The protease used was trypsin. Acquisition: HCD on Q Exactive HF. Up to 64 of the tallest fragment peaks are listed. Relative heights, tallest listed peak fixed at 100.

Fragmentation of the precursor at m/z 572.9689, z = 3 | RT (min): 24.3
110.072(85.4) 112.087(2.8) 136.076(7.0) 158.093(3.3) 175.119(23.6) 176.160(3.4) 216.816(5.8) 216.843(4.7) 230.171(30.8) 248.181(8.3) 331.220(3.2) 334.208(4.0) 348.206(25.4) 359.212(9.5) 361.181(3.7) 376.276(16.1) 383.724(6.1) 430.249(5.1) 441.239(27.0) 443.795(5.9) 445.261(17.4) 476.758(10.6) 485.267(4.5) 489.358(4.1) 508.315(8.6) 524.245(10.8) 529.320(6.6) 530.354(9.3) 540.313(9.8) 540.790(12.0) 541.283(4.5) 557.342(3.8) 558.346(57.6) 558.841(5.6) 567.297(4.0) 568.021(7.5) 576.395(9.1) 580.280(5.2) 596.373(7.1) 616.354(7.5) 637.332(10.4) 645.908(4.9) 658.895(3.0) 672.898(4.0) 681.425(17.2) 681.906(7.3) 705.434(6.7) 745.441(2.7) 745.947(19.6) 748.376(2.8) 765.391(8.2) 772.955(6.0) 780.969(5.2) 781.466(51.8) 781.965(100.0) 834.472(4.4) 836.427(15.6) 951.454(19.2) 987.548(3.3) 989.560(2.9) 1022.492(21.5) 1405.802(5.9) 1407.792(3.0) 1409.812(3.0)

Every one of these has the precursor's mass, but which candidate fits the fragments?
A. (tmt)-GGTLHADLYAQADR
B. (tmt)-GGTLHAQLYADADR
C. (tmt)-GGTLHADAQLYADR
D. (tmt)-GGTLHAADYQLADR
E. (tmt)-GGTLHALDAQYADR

(tmt)-GGTLHADAQLYADR, labeled C. Ion types: b and y; matched: 11 for A, 9 for B, 16 for C, 11 for D and 10 for E.

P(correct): 99%
Labelled peaks:
110.072	imm(H)
558.346	b4
230.171	tag ion
441.239	b7^2
348.206	b5^2
175.119	y1
1022.492	y9
951.454	y8
445.261	b3
836.427	y7
540.790	b9^2
524.245	y4
476.758	b8^2
637.332	y5
530.354	a4
765.391	y6
136.076	imm(Y)
383.724	b6^2
580.280	y10^2
567.297	parent-NH3^3
361.181	y3
158.093	y1-NH3
112.087	imm(R-NH3)